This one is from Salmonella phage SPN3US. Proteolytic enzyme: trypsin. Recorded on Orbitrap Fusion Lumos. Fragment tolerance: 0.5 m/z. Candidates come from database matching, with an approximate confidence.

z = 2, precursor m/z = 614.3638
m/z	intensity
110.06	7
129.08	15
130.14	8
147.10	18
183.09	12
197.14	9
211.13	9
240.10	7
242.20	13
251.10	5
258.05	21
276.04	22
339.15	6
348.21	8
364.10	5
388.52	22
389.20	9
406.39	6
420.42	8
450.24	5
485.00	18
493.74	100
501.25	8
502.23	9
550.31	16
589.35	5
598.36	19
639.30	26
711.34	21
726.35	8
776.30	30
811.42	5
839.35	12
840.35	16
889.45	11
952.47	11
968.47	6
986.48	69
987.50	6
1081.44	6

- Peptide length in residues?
  Residues: 11.

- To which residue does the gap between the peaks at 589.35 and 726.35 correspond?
  Spacing 137.00 -> histidine (H), residue mass 137.06.

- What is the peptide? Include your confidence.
  1. GALPLHHLIEK	confident

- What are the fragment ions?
  y(1) = 147.10; y(2) = 276.04; y(3) = 389.20; y(4) = 502.23; y(5) = 639.30; y(6) = 776.30; y(6)++ = 388.52; y(7) = 889.45; y(8) = 986.48; y(8)++ = 493.74; y(9)++ = 550.31; b(2) = 129.08; b(3) = 242.20; b(4) = 339.15; b(6) = 589.35; b(7) = 726.35; b(8) = 839.35; b(8)++ = 420.42; b(9) = 952.47; b(10) = 1081.44; y(2)-H2O = 258.05; y(8)-H2O = 968.47; a(8) = 811.42; imm. H = 110.06; y(8) isotope = 987.50

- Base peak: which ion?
  The signal at m/z 493.74 corresponds to y(8)++, namely the last 8 residues (PLHHLIEK), charge 2+.